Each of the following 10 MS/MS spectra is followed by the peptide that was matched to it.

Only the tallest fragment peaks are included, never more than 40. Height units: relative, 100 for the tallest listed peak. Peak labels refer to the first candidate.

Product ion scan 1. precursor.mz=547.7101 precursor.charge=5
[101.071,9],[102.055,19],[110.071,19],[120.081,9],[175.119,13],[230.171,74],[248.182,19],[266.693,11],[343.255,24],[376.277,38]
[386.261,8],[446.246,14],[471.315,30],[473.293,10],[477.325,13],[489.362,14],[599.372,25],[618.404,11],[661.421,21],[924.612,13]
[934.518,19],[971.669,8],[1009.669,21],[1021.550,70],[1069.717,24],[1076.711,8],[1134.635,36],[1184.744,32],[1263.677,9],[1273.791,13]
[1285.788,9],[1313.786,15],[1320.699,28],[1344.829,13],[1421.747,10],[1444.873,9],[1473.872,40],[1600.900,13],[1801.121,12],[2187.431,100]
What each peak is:
immonium Q 101.07
immonium E 102.06
y1+ 175.12
cleaved tag 230.17
y2++ 266.69
b1+ 343.26
b2+ 471.32
internal K[+229.1629]D 473.29
b3+ 599.37
y3+ 661.42
y6+ 934.52
y7+ 1021.55
b5+ 1069.72
y8+ 1134.64
b6+ 1184.74
y9+ 1263.68
a7+ 1285.79
b7+ 1313.79
y10+ 1320.70
y11+ 1421.75
b10+ 1600.90
Rank 1: [+229.1629]-LQQLK[+229.1629]DETGELSSADEK[+229.1629]R
Confidence: 0.99
Precursor error: +0.9 ppm
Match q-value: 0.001
Residues whose order the peaks leave open: L4-K5, S13-D15

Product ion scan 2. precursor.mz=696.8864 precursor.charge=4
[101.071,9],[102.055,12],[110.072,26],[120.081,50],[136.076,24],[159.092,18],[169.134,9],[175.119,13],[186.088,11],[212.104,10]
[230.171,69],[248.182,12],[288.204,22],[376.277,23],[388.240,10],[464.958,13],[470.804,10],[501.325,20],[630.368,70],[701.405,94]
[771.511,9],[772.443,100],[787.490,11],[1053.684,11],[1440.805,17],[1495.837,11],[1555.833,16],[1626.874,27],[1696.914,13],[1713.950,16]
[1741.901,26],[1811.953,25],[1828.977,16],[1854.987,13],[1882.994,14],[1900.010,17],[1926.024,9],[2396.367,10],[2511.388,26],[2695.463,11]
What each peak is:
immonium H 110.07
cleaved tag 230.17
y1+ 376.28
b3+ 501.33
y10+ 1440.81
y12+ 1626.87
y13+ 1741.90
y14-NH3+ 1811.95
b16+ 1828.98
Rank 1: [+229.1629]-VTADIGLGSDSVC[+57.0215]ARPSSHRIK[+229.1629]
Confidence: 0.90
Precursor error: +1.7 ppm
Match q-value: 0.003
Residues whose order the peaks leave open: V1-A3, D4-S9, S11-V12, C13-P16, S17-I21

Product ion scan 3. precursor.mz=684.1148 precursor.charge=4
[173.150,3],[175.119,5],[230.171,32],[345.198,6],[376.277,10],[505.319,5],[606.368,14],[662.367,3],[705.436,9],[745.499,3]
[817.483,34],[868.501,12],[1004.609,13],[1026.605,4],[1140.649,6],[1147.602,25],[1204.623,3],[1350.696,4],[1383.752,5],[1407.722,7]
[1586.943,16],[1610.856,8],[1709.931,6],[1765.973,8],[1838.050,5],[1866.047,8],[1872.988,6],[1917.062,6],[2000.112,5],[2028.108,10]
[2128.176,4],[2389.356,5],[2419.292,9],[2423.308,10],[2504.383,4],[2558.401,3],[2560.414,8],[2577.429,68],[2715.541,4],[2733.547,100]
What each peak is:
y1+ 175.12
cleaved tag 230.17
y8+ 1004.61
b4+ 1026.61
b5+ 1140.65
y11+ 1350.70
b7+ 1383.75
y12+ 1407.72
Rank 1: [+229.1629]-YK[+229.1629]FENWGAC[+57.0215]DGGTGTK[+229.1629]VR
Confidence: 0.90
Precursor error: -0.4 ppm
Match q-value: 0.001
Residues whose order the peaks leave open: Y1-E4, A8-D10, G11-V17

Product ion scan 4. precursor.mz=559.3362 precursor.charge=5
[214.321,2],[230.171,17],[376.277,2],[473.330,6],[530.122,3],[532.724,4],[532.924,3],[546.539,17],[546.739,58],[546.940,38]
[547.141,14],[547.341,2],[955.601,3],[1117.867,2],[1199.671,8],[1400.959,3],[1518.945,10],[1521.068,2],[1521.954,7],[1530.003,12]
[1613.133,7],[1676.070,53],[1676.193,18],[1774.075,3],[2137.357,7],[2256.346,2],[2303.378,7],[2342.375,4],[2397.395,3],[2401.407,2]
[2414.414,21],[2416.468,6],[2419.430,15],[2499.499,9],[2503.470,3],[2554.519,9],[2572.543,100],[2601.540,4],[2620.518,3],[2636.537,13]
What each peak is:
cleaved tag 230.17
y1+ 376.28
y2+ 473.33
precursor-CH4SO^5 546.54
b5-CH4SO+ 955.60
b7-CH4SO+ 1199.67
y6+ 1400.96
y7+ 1530.00
y9+ 1774.08
b12-CH4SO+ 2256.35
y12+ 2303.38
y13+ 2416.47
Rank 1: [+229.1629]-M[+15.9949]LGK[+229.1629]DEDENVK[+229.1629]K[+229.1629]PK[+229.1629]
Confidence: 0.90
Precursor error: -1.6 ppm
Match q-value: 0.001
Residues whose order the peaks leave open: G3-D5, E6-D7, N9-K12

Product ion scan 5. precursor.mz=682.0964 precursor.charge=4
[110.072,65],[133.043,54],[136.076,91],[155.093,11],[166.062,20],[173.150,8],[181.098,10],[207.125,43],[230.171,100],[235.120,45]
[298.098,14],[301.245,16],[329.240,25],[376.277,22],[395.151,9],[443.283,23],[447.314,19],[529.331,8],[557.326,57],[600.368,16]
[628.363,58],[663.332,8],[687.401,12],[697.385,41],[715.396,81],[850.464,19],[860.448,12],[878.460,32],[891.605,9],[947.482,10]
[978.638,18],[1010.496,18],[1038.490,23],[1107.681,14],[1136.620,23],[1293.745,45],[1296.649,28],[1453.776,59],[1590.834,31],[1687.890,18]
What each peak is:
immonium H 110.07
immonium C(cam) 133.04
immonium Y 136.08
internal PH-CO 207.13
cleaved tag 230.17
internal PH 235.12
internal HC[+57.0215] 298.10
a1+ 301.25
b1+ 329.24
y1+ 376.28
internal C[+57.0215]PH 395.15
b2+ 443.28
y2+ 447.31
a3+ 529.33
b3+ 557.33
a4+ 600.37
b4+ 628.36
a5+ 687.40
b5-H2O+ 697.39
b5+ 715.40
a6+ 850.46
b6-H2O+ 860.45
b6+ 878.46
y4+ 891.61
y5+ 978.64
a7+ 1010.50
b7+ 1038.49
y6+ 1107.68
y8+ 1293.75
y9+ 1453.78
y10+ 1590.83
y11+ 1687.89
Rank 1: [+229.1629]-VNNASYC[+57.0215]PHC[+57.0215]GEESSK[+229.1629]AK[+229.1629]
Confidence: 0.99
Precursor error: -0.1 ppm
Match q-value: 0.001
Residues whose order the peaks leave open: G11-E12, S15-K16

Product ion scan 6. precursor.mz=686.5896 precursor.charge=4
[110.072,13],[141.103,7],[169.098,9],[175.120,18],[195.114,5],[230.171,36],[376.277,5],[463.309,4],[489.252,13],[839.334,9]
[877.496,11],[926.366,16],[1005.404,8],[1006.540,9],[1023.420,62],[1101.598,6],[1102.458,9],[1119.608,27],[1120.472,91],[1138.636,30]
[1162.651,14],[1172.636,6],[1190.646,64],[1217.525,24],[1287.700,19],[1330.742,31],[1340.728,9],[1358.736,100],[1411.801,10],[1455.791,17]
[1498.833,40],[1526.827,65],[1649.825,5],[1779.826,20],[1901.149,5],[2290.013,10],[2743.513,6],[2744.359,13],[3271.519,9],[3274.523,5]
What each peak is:
internal AP-CO 141.10
internal AP 169.10
y1+ 175.12
internal PP 195.11
cleaved tag 230.17
b3+ 489.25
y8+ 839.33
y9+ 926.37
y10-H2O+ 1005.40
y10+ 1023.42
b7-H2O+ 1101.60
y11-H2O+ 1102.46
b7+ 1119.61
y11+ 1120.47
a8+ 1162.65
b8-H2O+ 1172.64
b8+ 1190.65
y12+ 1217.53
b9+ 1287.70
a10+ 1330.74
b10-H2O+ 1340.73
b10+ 1358.74
b11+ 1455.79
a12+ 1498.83
b12+ 1526.83
Rank 1: [+229.1629]-SGDGSEK[+229.1629]APAPAPPPSGSTSC[+57.0215]GDR
Confidence: 0.99
Precursor error: +0.3 ppm
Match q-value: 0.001
Residues whose order the peaks leave open: S1-D3, G4-K7, G17-D23

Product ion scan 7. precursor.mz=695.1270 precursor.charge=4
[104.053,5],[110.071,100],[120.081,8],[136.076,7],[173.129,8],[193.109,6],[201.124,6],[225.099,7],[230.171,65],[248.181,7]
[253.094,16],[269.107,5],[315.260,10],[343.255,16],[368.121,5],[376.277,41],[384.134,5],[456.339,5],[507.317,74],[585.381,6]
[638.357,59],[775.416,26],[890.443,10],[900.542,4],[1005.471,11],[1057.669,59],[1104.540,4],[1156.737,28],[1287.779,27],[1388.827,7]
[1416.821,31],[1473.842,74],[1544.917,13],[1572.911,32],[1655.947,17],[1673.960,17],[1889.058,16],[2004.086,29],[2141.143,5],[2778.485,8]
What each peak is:
immonium M 104.05
immonium H 110.07
internal VT-CO 173.13
internal VT 201.12
internal DH-CO 225.10
cleaved tag 230.17
internal DH 253.09
internal HM 269.11
a1+ 315.26
b1+ 343.26
internal DDH 368.12
y1+ 376.28
internal DHM 384.13
b2+ 456.34
y2+ 507.32
b3+ 585.38
y3+ 638.36
y4+ 775.42
y5+ 890.44
y6+ 1005.47
b5+ 1057.67
y7+ 1104.54
b6+ 1156.74
b7+ 1287.78
a8+ 1388.83
b8+ 1416.82
b9+ 1473.84
a10+ 1544.92
b10+ 1572.91
b11-H2O+ 1655.95
b11+ 1673.96
Rank 1: [+229.1629]-IIEK[+229.1629]DVMEGVTVDDHMMK[+229.1629]
Confidence: 0.99
Precursor error: +0.3 ppm
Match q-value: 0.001
Residues whose order the peaks leave open: K4-D5

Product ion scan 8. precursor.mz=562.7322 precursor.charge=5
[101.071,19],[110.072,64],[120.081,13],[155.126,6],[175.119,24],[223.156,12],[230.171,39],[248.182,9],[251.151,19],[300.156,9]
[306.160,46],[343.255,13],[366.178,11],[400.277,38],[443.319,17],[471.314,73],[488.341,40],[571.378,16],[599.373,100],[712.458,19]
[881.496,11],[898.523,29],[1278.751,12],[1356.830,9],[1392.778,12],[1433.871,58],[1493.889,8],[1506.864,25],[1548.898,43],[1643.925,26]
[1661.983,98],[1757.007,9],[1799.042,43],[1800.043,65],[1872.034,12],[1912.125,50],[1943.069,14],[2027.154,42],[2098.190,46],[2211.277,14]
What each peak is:
immonium Q 101.07
immonium H 110.07
y1+ 175.12
internal LH-CO 223.16
cleaved tag 230.17
internal LH 251.15
internal LAD 300.16
y2+ 306.16
b1+ 343.26
internal DLH 366.18
b2+ 400.28
a3+ 443.32
b3+ 471.31
a4+ 571.38
b4+ 599.37
b5+ 712.46
b7-NH3+ 881.50
b7+ 898.52
y8+ 1433.87
y9+ 1548.90
y10+ 1661.98
y11+ 1799.04
y11+ isotope 1800.04
y12+ 1912.13
y13+ 2027.15
y14+ 2098.19
y15+ 2211.28
Rank 1: [+229.1629]-LGAQLADLHLDNK[+229.1629]K[+229.1629]LGEMR
Confidence: 0.99
Precursor error: -0.2 ppm
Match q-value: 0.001
Residues whose order the peaks leave open: N12-E17

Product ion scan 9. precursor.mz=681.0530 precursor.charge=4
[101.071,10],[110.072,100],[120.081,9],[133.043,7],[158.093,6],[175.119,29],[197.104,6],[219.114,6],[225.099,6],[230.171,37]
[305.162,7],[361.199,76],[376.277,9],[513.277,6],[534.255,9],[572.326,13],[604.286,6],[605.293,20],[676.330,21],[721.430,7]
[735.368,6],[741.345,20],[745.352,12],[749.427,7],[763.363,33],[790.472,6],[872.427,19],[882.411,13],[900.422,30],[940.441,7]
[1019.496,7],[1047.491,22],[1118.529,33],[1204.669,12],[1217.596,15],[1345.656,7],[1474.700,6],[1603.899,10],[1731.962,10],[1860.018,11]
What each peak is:
immonium Q 101.07
immonium H 110.07
immonium F 120.08
immonium C(cam) 133.04
y1-NH3+ 158.09
y1+ 175.12
internal SH-CO 197.10
internal FA 219.11
internal SH 225.10
cleaved tag 230.17
y2+ 361.20
b3+ 534.26
y4+ 604.29
b4+ 605.29
b5+ 676.33
a6+ 735.37
y5+ 741.35
b6-H2O+ 745.35
b6+ 763.36
a7+ 872.43
b7-H2O+ 882.41
b7+ 900.42
y7+ 940.44
a8+ 1019.50
b8+ 1047.49
b9+ 1118.53
b10+ 1217.60
b11+ 1345.66
b12+ 1474.70
Rank 1: [+229.1629]-SGC[+57.0215]AASHFAVQEC[+57.0215]M[+15.9949]AQHQDWR
Confidence: 0.99
Precursor error: -0.6 ppm
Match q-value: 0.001
Residues whose order the peaks leave open: S1-C3, C13-M14, A15-Q16, Q18-D19

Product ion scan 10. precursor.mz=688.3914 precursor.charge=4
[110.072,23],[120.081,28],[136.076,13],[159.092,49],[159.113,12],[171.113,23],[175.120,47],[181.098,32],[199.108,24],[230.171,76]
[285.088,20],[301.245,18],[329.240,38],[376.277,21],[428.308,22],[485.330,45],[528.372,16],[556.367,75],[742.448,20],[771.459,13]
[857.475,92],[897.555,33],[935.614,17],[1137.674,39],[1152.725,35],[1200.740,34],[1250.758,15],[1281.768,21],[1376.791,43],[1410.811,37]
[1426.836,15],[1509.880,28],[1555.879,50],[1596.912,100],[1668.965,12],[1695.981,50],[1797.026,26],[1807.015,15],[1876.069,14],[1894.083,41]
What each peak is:
immonium W 159.09
internal PT-CO 171.11
y1+ 175.12
internal PT-H2O 181.10
internal PT 199.11
cleaved tag 230.17
a1+ 301.25
b1+ 329.24
b2+ 428.31
b3+ 485.33
a4+ 528.37
b4+ 556.37
b5+ 742.45
b6+ 857.48
y8+ 897.56
y10+ 1152.73
y11+ 1281.77
y12+ 1410.81
y13+ 1509.88
y14+ 1596.91
y15+ 1695.98
y16+ 1797.03
y17-H2O+ 1876.07
y17+ 1894.08
Rank 1: [+229.1629]-VVGAWDPTVSVEEVRPQITALVR
Confidence: 0.99
Precursor error: +1.3 ppm
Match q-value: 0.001
Residues whose order the peaks leave open: V14-R15, P16-V22

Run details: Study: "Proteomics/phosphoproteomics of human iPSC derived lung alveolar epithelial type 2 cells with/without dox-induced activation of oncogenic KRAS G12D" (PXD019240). The sample is from Homo sapiens. Enzyme: trypsin. Source instrument: Q Exactive HF-X. Where isotope peaks gave a fragment's charge, it was converted to its singly charged m/z.